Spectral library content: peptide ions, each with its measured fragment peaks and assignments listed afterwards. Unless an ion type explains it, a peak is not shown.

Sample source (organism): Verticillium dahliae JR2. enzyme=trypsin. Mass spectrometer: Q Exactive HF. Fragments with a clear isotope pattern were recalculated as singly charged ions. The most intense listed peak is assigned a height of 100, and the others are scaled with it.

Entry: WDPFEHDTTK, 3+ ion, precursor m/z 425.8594
974.455/33 (y8)
877.404/29 (y7)
730.339/20 (y6)
712.320/10 (y6-H2O)
626.252/9 (int. PFEHD)
601.295/24 (y5)
529.202/7 (int. FEHD)
464.233/15 (y4)
349.208/16 (y3)
301.151/7 (y5^2)
248.160/12 (y2)
159.092/100 (imm(W))
147.113/28 (y1)
130.086/21 (y1-NH3)
129.102/27 (y1-H2O)
120.081/36 (imm(F))
110.072/16 (imm(H))
ID confidence: very high